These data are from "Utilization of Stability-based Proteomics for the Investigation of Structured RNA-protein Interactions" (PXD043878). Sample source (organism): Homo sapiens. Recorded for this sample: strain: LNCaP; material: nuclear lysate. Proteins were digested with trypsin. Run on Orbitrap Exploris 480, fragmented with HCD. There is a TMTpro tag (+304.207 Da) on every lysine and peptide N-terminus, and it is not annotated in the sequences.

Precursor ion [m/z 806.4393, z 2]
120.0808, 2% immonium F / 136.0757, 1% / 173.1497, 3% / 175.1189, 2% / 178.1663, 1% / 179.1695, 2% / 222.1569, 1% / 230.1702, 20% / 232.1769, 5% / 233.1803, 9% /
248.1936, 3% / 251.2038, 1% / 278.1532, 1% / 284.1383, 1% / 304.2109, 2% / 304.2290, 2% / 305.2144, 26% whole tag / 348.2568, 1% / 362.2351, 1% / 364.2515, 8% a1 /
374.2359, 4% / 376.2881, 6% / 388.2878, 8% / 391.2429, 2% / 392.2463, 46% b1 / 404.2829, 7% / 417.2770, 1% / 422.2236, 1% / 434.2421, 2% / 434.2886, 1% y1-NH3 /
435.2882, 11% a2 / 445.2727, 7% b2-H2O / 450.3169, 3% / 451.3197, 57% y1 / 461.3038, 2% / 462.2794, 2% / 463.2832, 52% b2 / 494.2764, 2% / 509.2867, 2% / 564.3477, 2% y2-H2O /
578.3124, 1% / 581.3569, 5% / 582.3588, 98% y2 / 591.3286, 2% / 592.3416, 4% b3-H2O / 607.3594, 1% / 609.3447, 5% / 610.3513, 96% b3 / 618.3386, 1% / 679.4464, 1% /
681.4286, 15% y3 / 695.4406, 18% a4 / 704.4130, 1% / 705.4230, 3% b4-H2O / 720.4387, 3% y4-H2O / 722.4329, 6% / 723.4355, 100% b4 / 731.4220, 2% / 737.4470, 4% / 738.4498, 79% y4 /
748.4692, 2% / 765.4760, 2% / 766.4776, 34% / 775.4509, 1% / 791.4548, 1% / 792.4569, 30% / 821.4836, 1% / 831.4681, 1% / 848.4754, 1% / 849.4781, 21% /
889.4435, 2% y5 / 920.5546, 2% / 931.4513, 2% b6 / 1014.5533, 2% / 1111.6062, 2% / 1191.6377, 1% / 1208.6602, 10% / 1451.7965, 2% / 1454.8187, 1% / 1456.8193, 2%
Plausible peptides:
1. SAFLC(+47.98)GVMK | 90%
Modified residues: trioxidation on C5; Calculated monoisotopic mass: 1610.8657 Da; Matched intensity: 72%; Cleavages seen: 8 of 8; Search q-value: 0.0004; Neutral mass: 1610.864 Da; Order not shown by the fragments: none